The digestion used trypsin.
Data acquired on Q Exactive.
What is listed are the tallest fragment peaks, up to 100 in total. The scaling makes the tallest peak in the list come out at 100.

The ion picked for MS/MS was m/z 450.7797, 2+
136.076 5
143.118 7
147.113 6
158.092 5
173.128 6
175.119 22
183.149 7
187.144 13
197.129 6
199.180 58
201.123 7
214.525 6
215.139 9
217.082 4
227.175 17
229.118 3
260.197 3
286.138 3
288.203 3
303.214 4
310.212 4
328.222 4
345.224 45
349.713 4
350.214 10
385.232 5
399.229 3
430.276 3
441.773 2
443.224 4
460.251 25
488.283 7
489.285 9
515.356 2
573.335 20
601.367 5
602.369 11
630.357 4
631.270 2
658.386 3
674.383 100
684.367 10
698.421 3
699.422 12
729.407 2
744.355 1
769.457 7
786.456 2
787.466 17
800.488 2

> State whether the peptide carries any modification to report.
Yes. Modification list: deamidation on N5.

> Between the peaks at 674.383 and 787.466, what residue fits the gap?
The difference is 113.083, which corresponds to leucine or isoleucine (L/I), residue mass 113.084.

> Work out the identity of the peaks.
175.119 y1, 288.203 y2, 345.224 y3, 460.251 y4, 573.335 y5, 674.383 y6, 787.466 y7, 227.175 b2, 328.222 b3, 158.092 y1-NH3, 443.224 y4-NH3, 769.457 y7-H2O, 385.232 y7-H2O(2+), 310.212 b3-H2O, 199.180 a2, 441.773 precursor-H2O(2+), 187.144 internal LT-CO, 197.129 internal LT-H2O, 201.123 internal IN(+0.98)-CO, 215.139 internal LT, 229.118 internal IN(+0.98), 286.138 internal IN(+0.98)G

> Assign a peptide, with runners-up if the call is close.
LLTIN(+0.98)GIR
Reliability: near certain

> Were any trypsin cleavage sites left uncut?
None.

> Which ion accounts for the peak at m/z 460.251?
The signal at m/z 460.251 is annotated y4: the last 4 residues (NGIR), charge 1+.